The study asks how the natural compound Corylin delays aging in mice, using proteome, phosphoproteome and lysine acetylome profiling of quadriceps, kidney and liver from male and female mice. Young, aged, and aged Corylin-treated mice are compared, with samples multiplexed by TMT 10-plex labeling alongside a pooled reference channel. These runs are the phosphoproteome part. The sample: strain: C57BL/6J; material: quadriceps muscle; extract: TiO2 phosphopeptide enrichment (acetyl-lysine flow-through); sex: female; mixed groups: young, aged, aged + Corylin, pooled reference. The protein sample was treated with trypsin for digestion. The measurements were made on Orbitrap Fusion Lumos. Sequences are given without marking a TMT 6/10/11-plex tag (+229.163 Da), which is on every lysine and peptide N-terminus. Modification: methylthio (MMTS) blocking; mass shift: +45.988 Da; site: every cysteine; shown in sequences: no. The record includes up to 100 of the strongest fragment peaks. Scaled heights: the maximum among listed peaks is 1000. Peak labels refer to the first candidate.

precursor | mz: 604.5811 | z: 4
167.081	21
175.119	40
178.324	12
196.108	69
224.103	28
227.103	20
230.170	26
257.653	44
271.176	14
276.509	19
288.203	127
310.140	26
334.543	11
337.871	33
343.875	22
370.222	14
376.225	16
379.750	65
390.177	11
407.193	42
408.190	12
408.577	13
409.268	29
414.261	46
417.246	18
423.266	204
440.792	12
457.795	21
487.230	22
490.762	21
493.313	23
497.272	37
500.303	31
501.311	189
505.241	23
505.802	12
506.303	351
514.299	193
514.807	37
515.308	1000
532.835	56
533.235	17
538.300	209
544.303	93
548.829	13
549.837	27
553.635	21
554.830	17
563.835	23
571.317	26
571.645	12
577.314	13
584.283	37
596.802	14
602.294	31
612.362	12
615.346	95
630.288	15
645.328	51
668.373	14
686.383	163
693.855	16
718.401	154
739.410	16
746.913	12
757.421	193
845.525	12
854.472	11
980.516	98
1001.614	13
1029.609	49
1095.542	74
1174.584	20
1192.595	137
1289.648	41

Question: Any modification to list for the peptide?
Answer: Yes: dehydration on S12.

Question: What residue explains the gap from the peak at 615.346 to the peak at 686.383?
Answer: The spacing comes out at 71.037. That corresponds to alanine (A), residue mass 71.037.

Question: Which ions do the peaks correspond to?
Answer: [(175.119, "y(1) +R"), (288.203, "y(2) +I"), (417.246, "y(3) +E"), (514.299, "y(4) +P"), (257.653, "y(4)²⁺"), (615.346, "y(5) +T"), (686.383, "y(6) +A"), (757.421, "y(7) +A"), (854.472, "y(8) +P"), (980.516, "y(10) +GS[Dehydrated]"), (490.762, "y(10)²⁺"), (1095.542, "y(11) +D"), (1192.595, "y(12) +P"), (596.802, "y(12)²⁺"), (1289.648, "y(13) +P"), (645.328, "y(13)²⁺"), (693.855, "y(14)²⁺ +P"), (379.750, "b(3)²⁺ +GNK"), (845.525, "b(4) +S"), (423.266, "b(4)²⁺"), (1029.609, "b(6) +PS"), (515.308, "b(6)²⁺"), (563.835, "b(7)²⁺ +P"), (612.362, "b(8)²⁺ +P"), (718.401, "b(10)²⁺ +PD"), (746.913, "b(11)²⁺ +G"), (271.176, "y(2)-NH3"), (497.272, "y(4)-NH3"), (668.373, "y(6)-H2O"), (739.410, "y(7)-H2O"), (1174.584, "y(12)-H2O"), (414.261, "b(4)-H2O²⁺"), (506.303, "b(6)-H2O²⁺"), (554.830, "b(7)-H2O²⁺"), (1001.614, "a(6)"), (167.081, "int(S[Dehydrated]P)"), (224.103, "int(GS[Dehydrated]P)"), (227.103, "int(PE)"), (310.140, "int(PPD)"), (407.193, "int(PPPD)"), (533.235, "int(PPPDGS[Dehydrated])"), (230.170, "tag ion")]

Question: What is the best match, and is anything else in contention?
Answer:
- GNKSPSPPPDGS[Dehydrated]PAATPEIR (confidence 90%)

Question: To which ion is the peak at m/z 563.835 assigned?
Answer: The identity of the m/z 563.835 peak is b(7)²⁺: the first 7 residues (GNKSPSP), charge 2+.